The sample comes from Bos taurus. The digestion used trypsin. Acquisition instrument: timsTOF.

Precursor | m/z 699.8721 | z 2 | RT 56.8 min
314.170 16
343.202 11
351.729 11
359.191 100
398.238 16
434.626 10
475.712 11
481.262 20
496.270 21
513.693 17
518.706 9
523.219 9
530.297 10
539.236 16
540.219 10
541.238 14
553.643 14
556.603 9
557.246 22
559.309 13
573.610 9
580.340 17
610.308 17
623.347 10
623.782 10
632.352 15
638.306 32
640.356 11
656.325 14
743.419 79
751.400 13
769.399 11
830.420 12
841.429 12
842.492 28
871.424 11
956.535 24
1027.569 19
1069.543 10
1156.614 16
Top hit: ELEANVLATVPDK 99%
Molecular formula: C61H103N15O22
Monoisotopic mass: 1397.7402 Da
Mass error: -7.5 ppm
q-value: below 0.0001
Protein: Structural maintenance of chromosomes protein (SMC4, E1BMZ9)
Organism: Bos taurus
Observed mass: 1397.730 Da
Residues the ladder does not order: E1-L2, T9-V10, P11-K13
Annotated peaks: y(3) at 359.191, y(7) at 743.419, b(6)-H2O at 638.306, y(8) at 842.492, y(9) at 956.535, b(5) at 557.246, y(10) at 1027.569, internal ANVL at 398.238, b(5)-H2O at 539.236, internal LEA at 314.170, y(11) at 1156.614, b(6) at 656.325, b(7)-H2O at 751.400, y(5) at 559.309, b(7) at 769.399, b(5)-NH3 at 540.219